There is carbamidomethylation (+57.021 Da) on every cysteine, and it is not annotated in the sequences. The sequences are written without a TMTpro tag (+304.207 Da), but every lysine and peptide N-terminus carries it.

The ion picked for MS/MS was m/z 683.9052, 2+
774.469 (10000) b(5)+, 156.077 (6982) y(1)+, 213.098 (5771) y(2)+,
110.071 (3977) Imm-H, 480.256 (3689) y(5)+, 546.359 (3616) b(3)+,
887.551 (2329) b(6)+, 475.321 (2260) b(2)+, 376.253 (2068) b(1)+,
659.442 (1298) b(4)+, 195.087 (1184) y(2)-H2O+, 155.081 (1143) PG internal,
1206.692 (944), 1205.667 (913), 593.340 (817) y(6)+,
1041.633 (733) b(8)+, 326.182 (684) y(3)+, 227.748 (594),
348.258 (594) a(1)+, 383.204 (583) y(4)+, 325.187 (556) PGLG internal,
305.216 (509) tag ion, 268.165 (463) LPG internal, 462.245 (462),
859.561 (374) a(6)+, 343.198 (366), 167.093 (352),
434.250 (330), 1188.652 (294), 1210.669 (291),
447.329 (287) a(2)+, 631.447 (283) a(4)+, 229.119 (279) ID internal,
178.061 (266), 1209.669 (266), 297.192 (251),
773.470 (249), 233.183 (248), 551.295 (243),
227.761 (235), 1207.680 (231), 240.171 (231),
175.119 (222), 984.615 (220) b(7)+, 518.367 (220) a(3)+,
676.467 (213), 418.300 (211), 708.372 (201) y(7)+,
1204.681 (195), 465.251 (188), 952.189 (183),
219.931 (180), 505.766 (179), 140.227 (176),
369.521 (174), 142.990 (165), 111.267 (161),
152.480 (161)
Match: AVAIDLPGLGH - 99%
PTMs: only the fixed ones
Elemental formula: C56[13C]7H104N14[15N]2O17
Calculated mass: 1365.7941 Da
Precursor mass error: +1.3 ppm
Bond coverage: 10 of 10
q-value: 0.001
Observed mass: 1365.796 Da
Termini: one end was not made by the enzyme
Order not fixed by the main ion series: none

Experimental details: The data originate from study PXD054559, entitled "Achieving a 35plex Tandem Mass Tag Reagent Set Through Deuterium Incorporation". The sample was taken from Homo sapiens. Sample details: material: cells. Proteins were subjected to digestion with trypsin. Ion dissociation was performed by HCD.